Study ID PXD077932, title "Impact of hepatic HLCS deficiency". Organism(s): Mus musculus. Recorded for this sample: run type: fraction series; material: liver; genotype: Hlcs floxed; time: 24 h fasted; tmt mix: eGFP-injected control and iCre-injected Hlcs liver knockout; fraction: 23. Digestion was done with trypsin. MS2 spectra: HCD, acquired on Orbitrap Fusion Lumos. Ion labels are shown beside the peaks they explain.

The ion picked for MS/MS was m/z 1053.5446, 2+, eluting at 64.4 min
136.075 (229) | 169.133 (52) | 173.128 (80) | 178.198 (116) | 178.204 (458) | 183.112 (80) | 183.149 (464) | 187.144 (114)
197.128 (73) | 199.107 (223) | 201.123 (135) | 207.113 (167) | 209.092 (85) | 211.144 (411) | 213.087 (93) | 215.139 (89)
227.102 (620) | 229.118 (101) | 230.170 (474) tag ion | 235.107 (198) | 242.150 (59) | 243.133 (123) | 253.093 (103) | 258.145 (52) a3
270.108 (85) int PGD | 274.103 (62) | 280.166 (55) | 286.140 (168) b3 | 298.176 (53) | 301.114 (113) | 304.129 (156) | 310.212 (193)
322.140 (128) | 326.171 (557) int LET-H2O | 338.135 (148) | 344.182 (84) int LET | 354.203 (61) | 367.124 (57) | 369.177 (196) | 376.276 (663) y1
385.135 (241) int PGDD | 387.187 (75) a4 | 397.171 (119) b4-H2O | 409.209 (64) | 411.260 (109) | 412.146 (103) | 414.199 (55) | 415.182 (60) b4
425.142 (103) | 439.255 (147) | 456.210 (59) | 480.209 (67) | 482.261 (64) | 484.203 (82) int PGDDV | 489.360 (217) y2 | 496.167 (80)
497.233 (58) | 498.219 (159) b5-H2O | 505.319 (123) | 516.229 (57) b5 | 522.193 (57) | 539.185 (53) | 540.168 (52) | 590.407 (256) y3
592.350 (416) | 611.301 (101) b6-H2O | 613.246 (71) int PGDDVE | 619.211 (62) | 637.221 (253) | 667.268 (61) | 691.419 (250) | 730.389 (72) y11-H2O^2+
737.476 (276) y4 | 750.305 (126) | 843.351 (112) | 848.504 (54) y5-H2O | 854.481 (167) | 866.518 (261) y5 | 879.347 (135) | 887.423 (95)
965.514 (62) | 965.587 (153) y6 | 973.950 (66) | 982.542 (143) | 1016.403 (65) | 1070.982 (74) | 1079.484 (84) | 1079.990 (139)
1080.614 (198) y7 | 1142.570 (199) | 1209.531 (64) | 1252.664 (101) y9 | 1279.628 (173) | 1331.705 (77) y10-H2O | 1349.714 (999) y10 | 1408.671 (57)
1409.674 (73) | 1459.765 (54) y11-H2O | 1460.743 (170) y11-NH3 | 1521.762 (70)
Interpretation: GDLETLQPGDDVEFTIK(tmt) (confidence 99%)
Modified residues: a TMT 6/10/11-plex tag on K17 | Bonds covered: 12 of 16 | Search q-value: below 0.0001 | Source protein: Cold shock domain-containing protein E1 (Csde1, Q91W50) | Observed mass: 2105.075 Da | Order taken from the database: G1-L3, L6-Q7, G9-D10